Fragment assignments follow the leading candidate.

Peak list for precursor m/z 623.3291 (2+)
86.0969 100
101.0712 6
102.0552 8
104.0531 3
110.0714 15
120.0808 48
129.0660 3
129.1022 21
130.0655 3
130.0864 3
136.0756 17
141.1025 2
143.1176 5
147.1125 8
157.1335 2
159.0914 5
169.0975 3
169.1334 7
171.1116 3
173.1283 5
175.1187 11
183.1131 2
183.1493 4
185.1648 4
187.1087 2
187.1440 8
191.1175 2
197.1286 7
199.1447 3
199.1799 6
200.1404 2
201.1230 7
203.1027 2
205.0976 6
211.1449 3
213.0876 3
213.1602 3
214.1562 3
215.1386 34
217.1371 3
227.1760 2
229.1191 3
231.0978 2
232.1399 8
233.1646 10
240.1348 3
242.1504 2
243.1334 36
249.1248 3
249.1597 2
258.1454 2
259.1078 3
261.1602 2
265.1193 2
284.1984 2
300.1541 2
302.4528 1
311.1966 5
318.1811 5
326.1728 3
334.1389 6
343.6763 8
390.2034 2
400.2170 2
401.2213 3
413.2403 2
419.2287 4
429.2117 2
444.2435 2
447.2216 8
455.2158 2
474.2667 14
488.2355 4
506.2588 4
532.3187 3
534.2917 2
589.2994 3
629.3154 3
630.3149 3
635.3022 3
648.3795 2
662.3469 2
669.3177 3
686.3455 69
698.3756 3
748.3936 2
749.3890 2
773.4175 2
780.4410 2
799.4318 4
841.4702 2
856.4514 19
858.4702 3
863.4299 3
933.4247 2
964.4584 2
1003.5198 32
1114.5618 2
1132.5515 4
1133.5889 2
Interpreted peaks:
y1 +R	175.1187
y2 +G	232.1399
y4 +LE	474.2667
y6 +PD	686.3455
y6²⁺	343.6763
y7 +L	799.4318
y7²⁺	400.2170
y8 +G	856.4514
y9 +F	1003.5198
y10 +E	1132.5515
b2 +IE	243.1334
b3 +F	390.2034
b4 +G	447.2216
y6-NH3	669.3177
b4-H2O	429.2117
a2	215.1386
a4	419.2287
internal-GL-CO	143.1176
internal-GL	171.1116
internal-LP-CO	183.1493
internal-DL-CO	201.1230
internal-FG	205.0976
internal-LP	211.1449
internal-PD	213.0876
internal-DL	229.1191
internal-LEG	300.1541
internal-FGL	318.1811
internal-LPD	326.1728
internal-EFG	334.1389
internal-PDLE	455.2158
imm L/I	86.0969
imm E	102.0552
imm F	120.0808
Best match: IEFGLPDLEGR
How sure: 0.99
Monoisotopic mass: 1244.6401 Da | Explained intensity: 65% | Backbone bonds with an ion: 8 of 10 | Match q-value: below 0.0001 | Organism: Nasonia vitripennis | Neutral mass: 1244.644 Da | Residues whose order the peaks leave open: P6-D7, L8-E9

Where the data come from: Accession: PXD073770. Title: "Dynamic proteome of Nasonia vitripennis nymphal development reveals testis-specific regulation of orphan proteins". The sample analysed here came from Nasonia vitripennis. For digestion, trypsin was used. Measured on Q Exactive HF.